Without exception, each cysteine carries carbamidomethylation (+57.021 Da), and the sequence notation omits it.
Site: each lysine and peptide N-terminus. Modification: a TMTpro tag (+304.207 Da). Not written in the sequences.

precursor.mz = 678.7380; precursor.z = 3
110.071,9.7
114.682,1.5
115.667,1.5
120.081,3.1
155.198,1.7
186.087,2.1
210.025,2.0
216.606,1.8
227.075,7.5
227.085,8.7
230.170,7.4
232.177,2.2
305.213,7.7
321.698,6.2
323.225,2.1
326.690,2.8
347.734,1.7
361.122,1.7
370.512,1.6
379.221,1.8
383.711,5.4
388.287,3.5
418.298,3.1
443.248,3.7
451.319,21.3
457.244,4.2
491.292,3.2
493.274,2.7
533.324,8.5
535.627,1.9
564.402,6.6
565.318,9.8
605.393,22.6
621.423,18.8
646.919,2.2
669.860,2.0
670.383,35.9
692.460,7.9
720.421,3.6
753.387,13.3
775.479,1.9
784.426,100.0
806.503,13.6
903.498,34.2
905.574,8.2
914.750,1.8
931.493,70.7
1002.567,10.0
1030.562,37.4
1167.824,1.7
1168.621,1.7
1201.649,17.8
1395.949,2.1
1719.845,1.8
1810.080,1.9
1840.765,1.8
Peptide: IDHNFVVVNAGLK 99%
PTMs: only the fixed ones
Molecular formula: C81[13C]14H154N20[15N]4O24
Calculated mass: 2033.1919 Da
Mass error: +0.1 ppm
Matched intensity: 75%
Order taken from the database: none
Annotation:
110.071 → imm. H
120.081 → imm. F
186.087 → int. NA
305.213 → cleaved tag
326.690 → b_3-H2O 2+
383.711 → b_4-H2O 2+
418.298 → b_1
451.319 → y_1
457.244 → b_5-H2O 2+
533.324 → b_2
564.402 → y_2
565.318 → b_7 2+
621.423 → y_3
670.383 → b_3
692.460 → y_4
784.426 → b_4
806.503 → y_5
903.498 → a_5
905.574 → y_6
931.493 → b_5
1002.567 → a_6
1030.562 → b_6

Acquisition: The proteins underwent trypsin digestion. The mass spectrometer used for acquisition was Orbitrap Exploris 480. Charge deconvolution was applied to those fragments whose charge was readable.